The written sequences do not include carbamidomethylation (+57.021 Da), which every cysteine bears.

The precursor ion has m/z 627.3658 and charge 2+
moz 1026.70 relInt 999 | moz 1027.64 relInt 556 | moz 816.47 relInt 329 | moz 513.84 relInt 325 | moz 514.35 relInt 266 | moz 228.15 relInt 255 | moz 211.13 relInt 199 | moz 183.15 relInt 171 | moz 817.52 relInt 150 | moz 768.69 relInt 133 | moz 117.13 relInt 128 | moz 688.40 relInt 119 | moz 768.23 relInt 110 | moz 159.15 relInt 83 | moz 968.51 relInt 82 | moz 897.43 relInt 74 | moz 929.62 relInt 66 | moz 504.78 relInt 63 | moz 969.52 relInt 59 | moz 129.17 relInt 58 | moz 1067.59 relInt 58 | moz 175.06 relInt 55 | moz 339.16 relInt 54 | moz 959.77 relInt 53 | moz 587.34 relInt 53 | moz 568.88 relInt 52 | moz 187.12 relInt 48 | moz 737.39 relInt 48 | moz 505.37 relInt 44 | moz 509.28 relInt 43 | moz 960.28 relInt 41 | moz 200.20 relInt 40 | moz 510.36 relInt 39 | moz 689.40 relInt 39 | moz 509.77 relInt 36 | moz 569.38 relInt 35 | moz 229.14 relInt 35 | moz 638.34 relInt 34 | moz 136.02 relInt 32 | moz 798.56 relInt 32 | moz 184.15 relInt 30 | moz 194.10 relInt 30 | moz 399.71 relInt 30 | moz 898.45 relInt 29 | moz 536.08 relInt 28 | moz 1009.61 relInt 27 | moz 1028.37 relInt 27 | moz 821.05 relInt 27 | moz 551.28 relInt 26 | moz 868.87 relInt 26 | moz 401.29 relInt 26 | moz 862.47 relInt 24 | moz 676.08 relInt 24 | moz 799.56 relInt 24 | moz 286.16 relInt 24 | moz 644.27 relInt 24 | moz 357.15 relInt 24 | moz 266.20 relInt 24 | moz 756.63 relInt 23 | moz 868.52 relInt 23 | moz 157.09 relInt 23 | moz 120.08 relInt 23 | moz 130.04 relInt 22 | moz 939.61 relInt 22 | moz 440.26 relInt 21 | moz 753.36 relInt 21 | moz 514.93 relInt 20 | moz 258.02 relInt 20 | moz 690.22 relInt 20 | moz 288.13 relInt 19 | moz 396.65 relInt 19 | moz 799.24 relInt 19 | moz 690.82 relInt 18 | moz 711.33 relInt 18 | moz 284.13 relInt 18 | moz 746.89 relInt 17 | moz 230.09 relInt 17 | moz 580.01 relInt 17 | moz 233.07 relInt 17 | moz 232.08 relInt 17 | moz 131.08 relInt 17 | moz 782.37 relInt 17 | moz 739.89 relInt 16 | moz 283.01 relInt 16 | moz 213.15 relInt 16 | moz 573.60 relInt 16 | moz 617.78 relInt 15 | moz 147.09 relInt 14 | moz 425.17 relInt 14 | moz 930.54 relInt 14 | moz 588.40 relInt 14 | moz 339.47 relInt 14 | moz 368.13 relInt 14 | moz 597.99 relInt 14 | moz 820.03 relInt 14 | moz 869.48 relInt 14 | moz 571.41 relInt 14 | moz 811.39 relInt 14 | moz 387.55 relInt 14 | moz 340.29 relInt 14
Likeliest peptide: VQPIQTGELLR
Match probability: 0.99
PTMs: none
Matched intensity: 53%
Source protein: protein-synthesizing GTPase (Nmar_0072, A9A111)
Species: Nitrosopumilus maritimus
Annotation:
mz,ion
1026.70,y9
1027.64,y9 13C
816.47,y7
513.84,y9++
228.15,b2
211.13,b2-NH3
817.52,y7 13C
688.40,y6
929.62,y8
175.06,y1
587.34,y5
200.20,a2
689.40,y6 13C
569.38,y5-H2O
1009.61,y9-NH3
401.29,y3
157.09,y1-H2O
930.54,y8 13C
588.40,y5 13C

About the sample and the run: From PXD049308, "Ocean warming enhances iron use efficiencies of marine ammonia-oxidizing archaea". The sample originates from Nitrosopumilus maritimus SCM1. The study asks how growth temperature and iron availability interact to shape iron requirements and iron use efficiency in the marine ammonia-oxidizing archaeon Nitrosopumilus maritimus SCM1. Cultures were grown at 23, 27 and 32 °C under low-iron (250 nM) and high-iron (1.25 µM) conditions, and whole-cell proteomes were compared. The sample: strain: SCM1; material: whole cells; medium: trace metal clean medium with 1 mM ammonia. Cleaved with trypsin. Instrument: Orbitrap Fusion. MS2 resolution: low (0.5 m/z tolerance).